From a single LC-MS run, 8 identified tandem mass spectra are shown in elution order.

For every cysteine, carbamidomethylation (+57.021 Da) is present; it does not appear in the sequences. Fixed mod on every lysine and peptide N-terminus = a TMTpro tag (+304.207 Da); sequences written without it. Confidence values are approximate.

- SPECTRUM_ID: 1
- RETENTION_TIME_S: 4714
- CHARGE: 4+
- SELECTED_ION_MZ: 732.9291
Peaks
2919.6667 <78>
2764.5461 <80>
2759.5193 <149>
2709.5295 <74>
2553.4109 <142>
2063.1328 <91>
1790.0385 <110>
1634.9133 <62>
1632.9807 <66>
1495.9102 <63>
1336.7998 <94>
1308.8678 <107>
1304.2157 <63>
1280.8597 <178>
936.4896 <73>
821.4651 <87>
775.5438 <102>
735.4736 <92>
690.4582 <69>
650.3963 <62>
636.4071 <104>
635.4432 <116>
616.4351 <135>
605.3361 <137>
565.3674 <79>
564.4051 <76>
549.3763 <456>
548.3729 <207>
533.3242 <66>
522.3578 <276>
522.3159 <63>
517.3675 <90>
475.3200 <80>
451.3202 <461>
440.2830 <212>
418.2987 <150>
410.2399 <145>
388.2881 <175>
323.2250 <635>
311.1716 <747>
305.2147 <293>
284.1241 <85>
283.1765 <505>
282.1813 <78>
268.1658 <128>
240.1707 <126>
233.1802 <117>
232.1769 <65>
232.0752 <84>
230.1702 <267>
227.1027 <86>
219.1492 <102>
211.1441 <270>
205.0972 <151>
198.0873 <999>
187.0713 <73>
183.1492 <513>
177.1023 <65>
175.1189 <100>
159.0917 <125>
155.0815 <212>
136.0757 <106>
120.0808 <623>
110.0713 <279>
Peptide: LFVAIKPYQPQVDGEIPLHR
Confidence in the match: 90%
Next best: -
Peak annotations: y1 +R (175.1189); y4 +PLH (522.3159); y7 +GEI (821.4651); y8 +D (936.4896); b1 +L (418.2987); b2 +F (565.3674); b4 +VA (735.4736); b6 +IK (1280.8597); y15-H2O (2063.1328); imm(H) (110.0713); imm(F) (120.0808); imm(Y) (136.0757); whole tag (305.2147)

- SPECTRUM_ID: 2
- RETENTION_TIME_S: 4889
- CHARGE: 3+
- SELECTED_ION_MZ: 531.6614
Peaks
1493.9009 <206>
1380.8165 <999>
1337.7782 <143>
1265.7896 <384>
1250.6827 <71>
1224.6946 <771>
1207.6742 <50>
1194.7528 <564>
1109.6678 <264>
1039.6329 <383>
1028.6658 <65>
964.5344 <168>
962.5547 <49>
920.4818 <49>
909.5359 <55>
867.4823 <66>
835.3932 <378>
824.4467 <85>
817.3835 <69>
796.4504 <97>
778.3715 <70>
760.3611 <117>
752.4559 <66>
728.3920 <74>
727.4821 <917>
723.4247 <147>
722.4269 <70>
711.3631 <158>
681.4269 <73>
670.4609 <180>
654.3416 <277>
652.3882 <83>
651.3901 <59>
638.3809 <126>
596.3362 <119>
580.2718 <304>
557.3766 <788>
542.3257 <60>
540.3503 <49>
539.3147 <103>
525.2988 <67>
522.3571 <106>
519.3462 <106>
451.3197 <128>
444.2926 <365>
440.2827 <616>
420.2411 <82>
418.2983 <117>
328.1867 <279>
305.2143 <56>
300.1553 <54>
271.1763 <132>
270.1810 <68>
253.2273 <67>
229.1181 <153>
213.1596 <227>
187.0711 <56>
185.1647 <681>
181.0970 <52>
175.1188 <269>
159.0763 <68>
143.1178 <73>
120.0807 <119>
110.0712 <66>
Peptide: VLDAYGLLGVLR
Confidence in the match: 90%
Next best: -
Peak annotations: y1 +R (175.1188); y4 +GVL (444.2926); y5 +L (557.3766); y6 +L (670.4609); y7 +G (727.4821); y2-NH3 (271.1763); y5-NH3 (540.3503); internal-LGV (270.1810); internal-LDA (300.1553); whole tag (305.2143)

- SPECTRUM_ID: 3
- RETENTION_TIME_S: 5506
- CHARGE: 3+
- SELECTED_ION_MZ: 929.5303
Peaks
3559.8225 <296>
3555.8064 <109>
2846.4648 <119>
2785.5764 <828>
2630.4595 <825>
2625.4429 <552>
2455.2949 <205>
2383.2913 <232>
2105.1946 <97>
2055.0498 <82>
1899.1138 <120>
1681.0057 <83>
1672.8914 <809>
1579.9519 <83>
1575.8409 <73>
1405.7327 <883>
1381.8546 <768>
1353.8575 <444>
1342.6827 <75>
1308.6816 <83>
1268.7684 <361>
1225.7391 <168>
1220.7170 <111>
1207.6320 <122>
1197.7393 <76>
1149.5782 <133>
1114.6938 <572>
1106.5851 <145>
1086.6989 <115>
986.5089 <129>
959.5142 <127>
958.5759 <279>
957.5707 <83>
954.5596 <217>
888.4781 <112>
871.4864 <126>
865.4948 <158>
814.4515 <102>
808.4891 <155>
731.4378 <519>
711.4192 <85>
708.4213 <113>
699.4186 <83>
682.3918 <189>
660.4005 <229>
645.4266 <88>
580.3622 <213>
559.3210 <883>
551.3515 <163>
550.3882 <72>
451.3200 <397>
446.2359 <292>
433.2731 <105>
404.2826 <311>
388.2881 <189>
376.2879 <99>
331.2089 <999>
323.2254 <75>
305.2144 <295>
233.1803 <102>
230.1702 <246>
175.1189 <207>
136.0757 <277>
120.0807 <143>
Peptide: VFMKPGLPTTFATLDIDGVR
Confidence in the match: 99%
Next best: -
Peak annotations: y1 +R (175.1189); y3 +GV (331.2089); y4 +D (446.2359); y5 +I (559.3210); y8 +TLD (888.4781); y9 +A (959.5142); y10 +F (1106.5851); y11 +T (1207.6320); y12 +T (1308.6816); y13 +P (1405.7327); y15 +GL (1575.8409); y16 +P (1672.8914); y17 +K (2105.1946); y19 +FM (2383.2913); b1 +V (404.2826); b2 +F (551.3515); b3 +M (682.3918); b4 +K (1114.6938); b6 +PG (1268.7684); b7 +L (1381.8546); b9 +PT (1579.9519); b10 +T (1681.0057); b12 +FA (1899.1138); b8-NH3²⁺ (731.4378); a1 (376.2879); a4 (1086.6989); a7 (1353.8575); internal-FMK (711.4192); imm(F) (120.0807); whole tag (305.2144)

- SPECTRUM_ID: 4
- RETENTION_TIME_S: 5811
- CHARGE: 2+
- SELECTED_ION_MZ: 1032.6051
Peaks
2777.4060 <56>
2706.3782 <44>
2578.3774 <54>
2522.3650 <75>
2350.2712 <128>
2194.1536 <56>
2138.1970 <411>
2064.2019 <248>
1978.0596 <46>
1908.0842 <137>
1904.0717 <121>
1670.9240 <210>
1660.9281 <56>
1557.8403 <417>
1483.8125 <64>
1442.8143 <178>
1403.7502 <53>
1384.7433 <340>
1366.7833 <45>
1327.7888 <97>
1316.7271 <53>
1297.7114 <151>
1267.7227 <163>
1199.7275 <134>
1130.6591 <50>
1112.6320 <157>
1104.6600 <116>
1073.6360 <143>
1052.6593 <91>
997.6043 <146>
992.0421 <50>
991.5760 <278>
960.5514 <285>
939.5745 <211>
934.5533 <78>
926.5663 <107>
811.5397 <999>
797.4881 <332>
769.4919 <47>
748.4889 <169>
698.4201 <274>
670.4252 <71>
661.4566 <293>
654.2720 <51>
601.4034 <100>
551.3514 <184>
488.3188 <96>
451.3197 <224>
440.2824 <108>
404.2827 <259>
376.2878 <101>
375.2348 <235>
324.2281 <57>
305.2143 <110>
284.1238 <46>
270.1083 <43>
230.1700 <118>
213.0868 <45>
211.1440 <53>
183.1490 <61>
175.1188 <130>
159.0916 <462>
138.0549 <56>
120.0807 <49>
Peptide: VFFVYIGGESPLK
Confidence in the match: 99%
Next best: -
Peak annotations: y1 +K (451.3197); y3 +PL (661.4566); y4 +S (748.4889); y6 +GE (934.5533); y7 +G (991.5760); y8 +I (1104.6600); y9 +Y (1267.7227); y10 +V (1366.7833); y12 +FF (1660.9281); b1 +V (404.2827); b2 +F (551.3514); b3 +F (698.4201); b4 +V (797.4881); b5 +Y (960.5514); b6 +I (1073.6360); b7 +G (1130.6591); b9 +GE (1316.7271); b10 +S (1403.7502); a1 (376.2878); a3 (670.4252); a4 (769.4919); prec (2064.2019); imm(F) (120.0807); whole tag (305.2143)

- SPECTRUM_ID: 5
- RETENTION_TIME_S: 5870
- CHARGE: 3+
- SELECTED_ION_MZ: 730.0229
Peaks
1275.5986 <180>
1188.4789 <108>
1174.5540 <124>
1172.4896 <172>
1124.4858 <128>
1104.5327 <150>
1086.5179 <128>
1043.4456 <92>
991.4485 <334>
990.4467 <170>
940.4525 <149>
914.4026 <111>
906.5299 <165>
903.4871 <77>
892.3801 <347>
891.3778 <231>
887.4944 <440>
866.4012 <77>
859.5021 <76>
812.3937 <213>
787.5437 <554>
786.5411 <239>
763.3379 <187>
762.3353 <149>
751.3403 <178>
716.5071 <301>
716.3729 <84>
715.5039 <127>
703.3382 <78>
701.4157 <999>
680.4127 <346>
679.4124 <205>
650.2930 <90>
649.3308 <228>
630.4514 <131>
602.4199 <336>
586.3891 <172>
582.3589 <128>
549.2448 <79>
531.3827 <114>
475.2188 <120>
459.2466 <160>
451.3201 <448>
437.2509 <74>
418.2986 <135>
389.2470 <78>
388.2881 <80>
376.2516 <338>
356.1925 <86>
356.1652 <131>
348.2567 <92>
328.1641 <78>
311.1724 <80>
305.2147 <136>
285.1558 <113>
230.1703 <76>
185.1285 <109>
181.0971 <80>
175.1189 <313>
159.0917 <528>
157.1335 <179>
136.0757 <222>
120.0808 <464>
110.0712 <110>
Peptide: APIDW[Oxidation]IEEYTTGMADR
Confidence in the match: 99%
Next best: -
Peak annotations: y1 +R (175.1189); y3²⁺ +AD (181.0971); y5 +GM (549.2448); y6 +T (650.2930); y7 +T (751.3403); y8 +Y (914.4026); y9 +E (1043.4456); y10 +E (1172.4896); b1 +A (376.2516); b3 +PI (586.3891); b4 +D (701.4157); b5 +W[Oxidation] (903.4871); a1 (348.2567); imm(Y) (136.0757); imm(W) (159.0917); whole tag (305.2147)
Likely co-fragmented peptide: ILALAPTFEMNPMK/3 at m/z 728.75, with y1 (451.3201); b2 (531.3827); y2 (582.3589); b3 (602.4199); y3 (679.4124); b4 (715.5039); b5 (786.5411)

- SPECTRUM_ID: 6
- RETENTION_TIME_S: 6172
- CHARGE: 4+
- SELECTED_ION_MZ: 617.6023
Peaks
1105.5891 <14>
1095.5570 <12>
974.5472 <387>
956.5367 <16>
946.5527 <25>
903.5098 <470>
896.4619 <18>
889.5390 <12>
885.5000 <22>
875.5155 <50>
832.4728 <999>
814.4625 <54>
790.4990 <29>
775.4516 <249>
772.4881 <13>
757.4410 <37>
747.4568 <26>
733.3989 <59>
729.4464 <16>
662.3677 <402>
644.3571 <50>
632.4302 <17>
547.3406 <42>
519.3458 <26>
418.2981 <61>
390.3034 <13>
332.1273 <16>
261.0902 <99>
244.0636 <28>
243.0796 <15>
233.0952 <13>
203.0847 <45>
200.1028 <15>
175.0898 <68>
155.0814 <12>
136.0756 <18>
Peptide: TLLTGLLDLQAQYPQFVSR
Confidence in the match: 90%
Next best: -
Peak annotations: y6 (733.3989); y7 +Y (896.4619); y9 +AQ (1095.5570); b2 +TL (519.3458); b3 +L (632.4302); b5 +TG (790.4990); b5-H2O (772.4881); imm(Y) (136.0756)

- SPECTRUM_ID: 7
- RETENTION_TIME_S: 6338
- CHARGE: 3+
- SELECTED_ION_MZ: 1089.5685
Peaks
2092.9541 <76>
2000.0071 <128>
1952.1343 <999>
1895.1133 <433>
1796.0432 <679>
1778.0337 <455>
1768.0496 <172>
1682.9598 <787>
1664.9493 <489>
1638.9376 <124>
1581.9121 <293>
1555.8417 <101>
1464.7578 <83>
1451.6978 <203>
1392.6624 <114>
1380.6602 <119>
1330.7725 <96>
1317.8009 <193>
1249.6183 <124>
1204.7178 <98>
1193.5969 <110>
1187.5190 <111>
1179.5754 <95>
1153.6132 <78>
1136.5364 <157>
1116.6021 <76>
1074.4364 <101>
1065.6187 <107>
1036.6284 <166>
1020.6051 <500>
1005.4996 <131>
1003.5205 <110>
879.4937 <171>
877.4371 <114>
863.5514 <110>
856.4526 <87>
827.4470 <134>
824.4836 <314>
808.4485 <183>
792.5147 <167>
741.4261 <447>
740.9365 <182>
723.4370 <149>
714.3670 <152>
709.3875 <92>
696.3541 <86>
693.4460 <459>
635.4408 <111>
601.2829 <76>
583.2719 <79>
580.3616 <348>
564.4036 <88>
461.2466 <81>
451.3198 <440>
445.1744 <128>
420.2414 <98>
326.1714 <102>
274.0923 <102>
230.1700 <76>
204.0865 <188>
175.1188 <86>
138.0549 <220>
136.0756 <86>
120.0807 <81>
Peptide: ASFITPVPGGVGPMTVAMLMQSTVESAQR
Confidence in the match: 90%
Next best: -
Peak annotations: y1 +R (175.1188); y4 +SAQ (461.2466); y8 (877.4371); y9 +Q (1005.4996); y10 +M (1136.5364); y11 +L (1249.6183); y12 +M (1380.6602); y13 +A (1451.6978); b4 (723.4370); b5 +T (824.4836); b7 +PV (1020.6051); b11 (1330.7725); imm(F) (120.0807)

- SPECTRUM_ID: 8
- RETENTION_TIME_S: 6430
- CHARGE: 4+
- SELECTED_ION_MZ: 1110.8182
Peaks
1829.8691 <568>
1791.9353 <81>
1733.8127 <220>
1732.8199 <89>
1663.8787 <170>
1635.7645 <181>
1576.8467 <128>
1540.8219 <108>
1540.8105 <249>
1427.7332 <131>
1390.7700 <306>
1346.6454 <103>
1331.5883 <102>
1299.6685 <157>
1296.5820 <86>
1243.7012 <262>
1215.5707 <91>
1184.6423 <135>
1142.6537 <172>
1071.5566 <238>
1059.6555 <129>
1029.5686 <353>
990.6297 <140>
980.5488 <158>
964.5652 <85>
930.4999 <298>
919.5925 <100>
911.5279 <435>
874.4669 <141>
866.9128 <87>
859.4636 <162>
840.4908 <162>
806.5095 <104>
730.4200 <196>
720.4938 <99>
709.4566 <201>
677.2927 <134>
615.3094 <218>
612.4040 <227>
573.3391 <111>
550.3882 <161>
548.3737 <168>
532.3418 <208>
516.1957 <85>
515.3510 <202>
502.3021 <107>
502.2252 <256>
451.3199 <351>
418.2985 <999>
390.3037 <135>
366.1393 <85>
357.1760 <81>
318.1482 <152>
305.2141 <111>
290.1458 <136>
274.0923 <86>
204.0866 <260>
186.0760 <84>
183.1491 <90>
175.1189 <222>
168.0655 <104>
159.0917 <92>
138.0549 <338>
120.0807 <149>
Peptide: IPPPPLASVDLDEDFLFTEPLPPPLEFANSFDIPDDR
Confidence in the match: 90%
Next best: -
Peak annotations: y1 +R (175.1189); y2 +D (290.1458); y4 +PD (502.2252); y5 +I (615.3094); y11 (1296.5820); y14 +PLE (1635.7645); y15 +P (1732.8199); y15²⁺ (866.9128); y16 +P (1829.8691); b1 +I (418.2985); b2 +P (515.3510); b3 +P (612.4040); b4 +P (709.4566); b5 +P (806.5095); b6 +L (919.5925); b7 +A (990.6297); b8-H2O (1059.6555); a1 (390.3037); internal-PPPPL (502.3021); internal-PPPPLA (573.3391); imm(F) (120.0807); whole tag (305.2141)

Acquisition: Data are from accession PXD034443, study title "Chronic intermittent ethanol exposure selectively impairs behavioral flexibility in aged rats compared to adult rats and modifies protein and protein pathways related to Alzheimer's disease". Species of origin: Rattus norvegicus. Conditions of this sample: material: hippocampus; time: young adult (8 weeks old at start); tmt mix: ethanol gavage and water gavage rats; fraction: 23. Digestion of the proteins employed trypsin. MS used: Q Exactive HF.